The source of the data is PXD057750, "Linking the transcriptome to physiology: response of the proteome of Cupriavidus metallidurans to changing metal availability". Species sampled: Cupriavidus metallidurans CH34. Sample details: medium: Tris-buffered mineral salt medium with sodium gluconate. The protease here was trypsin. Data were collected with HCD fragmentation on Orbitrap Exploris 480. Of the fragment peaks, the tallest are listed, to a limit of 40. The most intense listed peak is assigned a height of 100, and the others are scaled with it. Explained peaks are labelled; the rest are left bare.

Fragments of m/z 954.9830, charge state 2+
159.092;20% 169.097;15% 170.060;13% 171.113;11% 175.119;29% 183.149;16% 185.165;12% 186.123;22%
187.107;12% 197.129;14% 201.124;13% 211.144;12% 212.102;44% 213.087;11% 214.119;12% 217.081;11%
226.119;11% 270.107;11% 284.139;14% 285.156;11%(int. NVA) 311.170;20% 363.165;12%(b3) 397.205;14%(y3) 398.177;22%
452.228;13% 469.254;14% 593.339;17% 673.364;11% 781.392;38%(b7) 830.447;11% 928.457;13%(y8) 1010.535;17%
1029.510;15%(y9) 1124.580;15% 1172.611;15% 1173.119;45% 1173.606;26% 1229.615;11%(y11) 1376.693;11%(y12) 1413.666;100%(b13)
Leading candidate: FTNVAFTVTFPMGVYSK
Posterior probability: 0.99
Formula: C91H133N19O24S | Theoretical neutral mass: 1907.9492 Da | Explained intensity: 30% | Cleavages seen: 8 of 16 | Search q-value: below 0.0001 | Protein match: DL-methionine transporter subunit periplasmic-binding component of ABC superfamily (metQ, Q1LQF4) | Residues: 98-114 | Protein's organism: Cupriavidus metallidurans